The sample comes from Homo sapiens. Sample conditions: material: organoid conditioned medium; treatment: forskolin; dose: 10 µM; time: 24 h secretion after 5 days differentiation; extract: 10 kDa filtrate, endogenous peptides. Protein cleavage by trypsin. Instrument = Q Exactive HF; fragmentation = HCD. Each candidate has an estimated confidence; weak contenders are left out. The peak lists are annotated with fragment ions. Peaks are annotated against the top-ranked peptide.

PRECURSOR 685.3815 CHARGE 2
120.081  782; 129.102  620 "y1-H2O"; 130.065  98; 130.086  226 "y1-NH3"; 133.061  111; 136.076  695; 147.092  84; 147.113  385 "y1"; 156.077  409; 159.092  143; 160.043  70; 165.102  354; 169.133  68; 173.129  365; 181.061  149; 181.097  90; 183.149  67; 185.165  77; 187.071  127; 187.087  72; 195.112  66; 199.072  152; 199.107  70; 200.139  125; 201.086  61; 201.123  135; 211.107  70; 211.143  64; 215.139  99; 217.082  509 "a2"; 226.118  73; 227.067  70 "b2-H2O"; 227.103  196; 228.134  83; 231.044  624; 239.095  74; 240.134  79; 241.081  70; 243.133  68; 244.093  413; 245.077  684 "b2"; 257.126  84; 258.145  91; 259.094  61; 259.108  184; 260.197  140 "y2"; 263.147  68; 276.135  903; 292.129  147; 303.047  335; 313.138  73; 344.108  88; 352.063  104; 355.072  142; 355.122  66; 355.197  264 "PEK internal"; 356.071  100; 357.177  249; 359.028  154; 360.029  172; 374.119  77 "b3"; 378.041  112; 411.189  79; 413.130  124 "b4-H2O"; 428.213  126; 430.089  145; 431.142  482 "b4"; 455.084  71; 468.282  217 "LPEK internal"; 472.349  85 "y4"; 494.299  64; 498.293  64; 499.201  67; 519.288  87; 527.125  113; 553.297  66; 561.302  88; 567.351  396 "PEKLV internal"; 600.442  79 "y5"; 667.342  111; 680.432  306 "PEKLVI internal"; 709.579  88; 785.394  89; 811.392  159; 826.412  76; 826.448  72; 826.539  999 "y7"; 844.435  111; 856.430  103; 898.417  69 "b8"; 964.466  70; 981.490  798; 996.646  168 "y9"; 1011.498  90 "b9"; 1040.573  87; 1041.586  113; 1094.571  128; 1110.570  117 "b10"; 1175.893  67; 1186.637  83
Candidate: DEEGLPEKLVIK (99%)
Theoretical neutral mass: 1368.7500 Da | Precursor mass error: -1.2 ppm | Matched intensity: 33% | Source protein: Non-POU domain-containing octamer-binding protein (NONO, Q15233) | Location: 232-243 | Species: Homo sapiens | Neutral mass: 1368.748 Da | Order taken from the database: D1-E2, P6-E7